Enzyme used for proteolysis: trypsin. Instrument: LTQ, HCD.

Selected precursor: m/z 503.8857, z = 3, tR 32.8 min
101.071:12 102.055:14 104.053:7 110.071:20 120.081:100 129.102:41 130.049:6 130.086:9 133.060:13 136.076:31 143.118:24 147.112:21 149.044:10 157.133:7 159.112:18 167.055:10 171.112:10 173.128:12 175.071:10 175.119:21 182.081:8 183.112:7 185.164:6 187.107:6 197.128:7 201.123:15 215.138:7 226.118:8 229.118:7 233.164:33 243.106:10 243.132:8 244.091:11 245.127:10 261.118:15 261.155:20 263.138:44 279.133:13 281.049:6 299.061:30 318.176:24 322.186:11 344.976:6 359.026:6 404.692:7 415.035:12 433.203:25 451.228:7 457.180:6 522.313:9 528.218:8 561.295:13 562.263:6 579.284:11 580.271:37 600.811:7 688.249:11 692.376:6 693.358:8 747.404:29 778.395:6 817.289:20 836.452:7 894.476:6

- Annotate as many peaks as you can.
  147.112  y1
261.155  y2
318.176  y3
433.203  y4
580.271  y5
693.358  y6
457.180  b4
528.218  b5
688.249  b6
817.289  b7
129.102  y1-H2O
130.086  y1-NH3
562.263  y5-H2O
102.055  imm(E)
110.071  imm(H)
120.081  imm(F)

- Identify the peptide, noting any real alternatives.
  * DGFHAC[Carbamidomethyl]ELFDGNK (99%)

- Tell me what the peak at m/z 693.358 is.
  mz=693.358; ion=y6; description=the last 6 residues (LFDGNK), charge 1+

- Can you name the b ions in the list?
  b4, b5, b6 and b7.

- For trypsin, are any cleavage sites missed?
  No, none.

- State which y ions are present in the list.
  y1, y2, y3, y4, y5 and y6.